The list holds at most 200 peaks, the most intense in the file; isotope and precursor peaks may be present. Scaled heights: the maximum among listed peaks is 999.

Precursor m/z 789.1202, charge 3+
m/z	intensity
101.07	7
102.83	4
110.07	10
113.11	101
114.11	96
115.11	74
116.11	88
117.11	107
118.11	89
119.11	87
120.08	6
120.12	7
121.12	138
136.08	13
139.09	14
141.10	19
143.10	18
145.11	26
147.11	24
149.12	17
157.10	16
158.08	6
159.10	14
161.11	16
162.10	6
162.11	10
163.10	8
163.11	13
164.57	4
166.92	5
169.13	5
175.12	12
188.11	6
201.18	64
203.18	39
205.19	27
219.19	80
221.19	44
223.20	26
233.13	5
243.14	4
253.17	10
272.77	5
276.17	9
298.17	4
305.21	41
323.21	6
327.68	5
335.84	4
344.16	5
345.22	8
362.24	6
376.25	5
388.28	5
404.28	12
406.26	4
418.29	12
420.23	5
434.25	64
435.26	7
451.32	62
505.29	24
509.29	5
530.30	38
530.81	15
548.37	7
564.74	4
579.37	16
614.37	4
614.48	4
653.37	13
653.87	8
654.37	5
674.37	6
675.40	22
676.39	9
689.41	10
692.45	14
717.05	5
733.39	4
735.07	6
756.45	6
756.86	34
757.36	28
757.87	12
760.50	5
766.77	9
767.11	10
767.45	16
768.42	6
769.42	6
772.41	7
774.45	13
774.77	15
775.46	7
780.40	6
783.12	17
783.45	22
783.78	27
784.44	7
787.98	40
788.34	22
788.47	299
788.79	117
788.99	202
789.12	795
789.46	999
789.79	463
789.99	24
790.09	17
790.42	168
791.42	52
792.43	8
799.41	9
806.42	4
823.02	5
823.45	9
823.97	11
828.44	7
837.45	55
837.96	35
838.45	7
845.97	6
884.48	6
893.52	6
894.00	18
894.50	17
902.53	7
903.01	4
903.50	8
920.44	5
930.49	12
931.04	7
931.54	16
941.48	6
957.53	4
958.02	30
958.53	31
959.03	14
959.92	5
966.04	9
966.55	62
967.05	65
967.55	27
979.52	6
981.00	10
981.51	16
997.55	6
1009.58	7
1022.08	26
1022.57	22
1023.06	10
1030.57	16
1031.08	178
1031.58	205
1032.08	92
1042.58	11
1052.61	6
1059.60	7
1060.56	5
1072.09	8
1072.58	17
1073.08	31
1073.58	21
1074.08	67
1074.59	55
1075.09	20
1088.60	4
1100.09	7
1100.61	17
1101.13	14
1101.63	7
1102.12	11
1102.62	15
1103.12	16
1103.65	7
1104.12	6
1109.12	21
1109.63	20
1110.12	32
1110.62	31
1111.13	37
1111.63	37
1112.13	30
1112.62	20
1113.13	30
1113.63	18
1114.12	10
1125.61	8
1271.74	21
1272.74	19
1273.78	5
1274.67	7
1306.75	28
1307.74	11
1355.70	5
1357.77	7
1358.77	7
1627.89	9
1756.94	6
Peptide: [iTRAQ8plex]-EAGLDLRPVTTSEIQK[iTRAQ8plex], high
PTMs: an iTRAQ 8-plex tag on the N-terminus and an iTRAQ 8-plex tag on K16 | Calculated mass: 2364.3474 Da | Intensity explained: 54% | Bond coverage: 10 of 15 | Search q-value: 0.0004 | Protein: ABC transporter domain-containing protein (PTTT1_LOCUS4384, A0A8J9TDT9) | Location: 411-426 | Residues whose order the peaks leave open: D5-L6, P8-T10, T11-E13
Fragment assignments: immonium Q 101.07, reporter ion 113.11, reporter ion 114.11, reporter ion 115.11, reporter ion 116.11, reporter ion 117.11, reporter ion 118.11, reporter ion 119.11, reporter ion 120.12, reporter ion 121.12, internal PVT 298.17, cleaved tag 305.21, a(1) 406.26, b(1) 434.25, b(1) isotope 435.26, y(1) 451.32, b(2) 505.29, b(7)^2+ 530.30, b(7)^2+ isotope 530.81, y(2) 579.37, b(4) 675.40, y(3) 692.45, b(5)-H2O 772.41, parent-H2O^3+ 783.12, parent-H2O^3+ isotope 783.45, parent^3+ 789.12, parent^3+ isotope 789.46, parent^3+ 2nd isotope 789.79, b(13)-H2O^2+ 828.44, b(13)^2+ 837.45, b(13)^2+ isotope 837.96, b(13)^2+ 2nd isotope 838.45, y(12)^2+ 845.97, y(13)-H2O^2+ 893.52, b(14)^2+ 894.00, b(14)^2+ isotope 894.50, y(13)^2+ 902.53, b(6) 903.50, y(14)^2+ 931.04, b(15)^2+ 958.02, b(15)^2+ isotope 958.53, b(15)^2+ 2nd isotope 959.03, y(15)^2+ 966.55, y(15)^2+ isotope 967.05, y(15)^2+ 2nd isotope 967.55, y(6) 1009.58, b(7)-NH3 1042.58, b(7) 1059.60, y(9) 1306.75

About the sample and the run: The sample was obtained from Phaeodactylum tricornutum. The peptides come from proteins digested with trypsin. The data come from LTQ Orbitrap Velos.